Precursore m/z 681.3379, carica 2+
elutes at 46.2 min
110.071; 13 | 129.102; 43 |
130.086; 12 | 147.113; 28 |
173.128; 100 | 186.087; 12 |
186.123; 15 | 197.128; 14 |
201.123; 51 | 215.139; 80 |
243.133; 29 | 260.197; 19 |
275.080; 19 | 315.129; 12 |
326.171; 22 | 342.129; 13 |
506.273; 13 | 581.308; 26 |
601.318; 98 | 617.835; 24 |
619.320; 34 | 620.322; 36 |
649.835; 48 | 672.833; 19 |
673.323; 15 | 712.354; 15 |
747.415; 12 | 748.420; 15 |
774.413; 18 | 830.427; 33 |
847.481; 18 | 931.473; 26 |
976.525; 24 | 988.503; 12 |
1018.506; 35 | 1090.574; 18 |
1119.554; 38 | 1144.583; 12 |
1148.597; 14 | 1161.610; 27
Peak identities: 147.113 [y1 +K], 260.197 [y2 +I], 601.318 [y5 +PED], 830.427 [y7 +TQ], 931.473 [y8 +T], 1018.506 [y9 +S], 1119.554 [y10 +T], 243.133 [b2 +EL], 129.102 [y1-H2O], 130.086 [y1-NH3], 712.354 [y6-NH3], 326.171 [b3-H2O], 215.139 [a2], 672.833 [p-NH3^2], 342.129 [int PED]
Plausible peptides:
- ELTSTTQPEDIK (90%)
Modifications: none
Calculated mass: 1360.6722 Da
Error: -8.0 ppm
Intensity explained: 46%
Bond coverage: 7 of 11
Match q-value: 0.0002

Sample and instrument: The study asks how gut Bacteroides and Parabacteroides hosts adapt to persistent phage infection (crAss-like and other phages), allowing phage and host to coexist. Four phage-host pairs were serially co-cultured with phage, or without phage as controls, for 5 days in FAB medium, with 4 biological replicates each. Cell pellets and culture supernatants were collected at mid-log phase on day 5 for proteomics. The digest was prepared with trypsin. Acquisition details: instrument Orbitrap Exploris 480, fragmentation HCD.